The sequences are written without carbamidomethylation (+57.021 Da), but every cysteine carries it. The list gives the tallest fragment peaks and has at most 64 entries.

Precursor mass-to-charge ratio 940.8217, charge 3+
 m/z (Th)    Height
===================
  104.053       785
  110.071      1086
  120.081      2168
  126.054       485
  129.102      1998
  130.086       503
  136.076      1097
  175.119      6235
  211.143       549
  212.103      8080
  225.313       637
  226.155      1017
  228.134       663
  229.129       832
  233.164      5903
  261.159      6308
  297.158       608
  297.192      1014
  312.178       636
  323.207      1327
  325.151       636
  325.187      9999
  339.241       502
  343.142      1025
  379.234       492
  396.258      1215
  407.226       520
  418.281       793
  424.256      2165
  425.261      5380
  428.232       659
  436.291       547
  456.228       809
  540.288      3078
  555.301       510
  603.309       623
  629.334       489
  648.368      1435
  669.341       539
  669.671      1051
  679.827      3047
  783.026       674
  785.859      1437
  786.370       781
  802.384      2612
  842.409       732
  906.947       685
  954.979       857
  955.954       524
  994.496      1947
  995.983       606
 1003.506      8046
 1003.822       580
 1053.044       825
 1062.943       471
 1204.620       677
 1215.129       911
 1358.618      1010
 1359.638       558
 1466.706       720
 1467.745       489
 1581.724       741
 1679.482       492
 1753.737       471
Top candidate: LFMPNLVPPKIPDGERVDFDDIHR, confident
Modifications: none
Calculated monoisotopic mass: 2819.4429 Da
Intensity explained: 77%
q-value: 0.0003
From protein: Troponin T, cardiac muscle (Tnnt2, P50752)
Location: 82-105
Species: Mus musculus
Precursor neutral mass: 2819.443 Da
Marked peaks:
internal PNL: 325.187
internal PN: 212.103
y(17)++: 1003.506
b(2)+: 261.159
y(1)+: 175.119
a(2)+: 233.164
y(3)+: 425.261
y(4)+: 540.288
y(11)++: 679.827
y(6)+: 802.384
imm(F): 120.081
internal PNLV: 424.256
y(17)-H2O++: 994.496
y(13)++: 785.859
internal PPKIPD: 648.368
internal PPK: 323.207
imm(H): 110.071
internal MPN: 343.142
internal PK: 226.155
y(21)++: 1215.129
y(16)++: 954.979
y(18)++: 1053.044
internal MPNL: 456.228
imm(M): 104.053
y(14)++: 842.409
internal NL: 228.134
y(2)+: 312.178
internal IP: 211.143
internal PPKI: 436.291
internal PKI: 339.241

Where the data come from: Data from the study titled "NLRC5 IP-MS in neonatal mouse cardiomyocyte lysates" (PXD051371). Material from Mus musculus was analysed. Lysates immunoprecipitated with anti-NLRC5 or rabbit IgG on protein A/G magnetic beads, SDS-PAGE, digestion; nanoLC C18 60 min gradient on Easy nLC 1200, data-dependent acquisition on Q Exactive HF. Digestion was done with trypsin. Fragmentation was carried out by HCD, with Q Exactive HF as the instrument.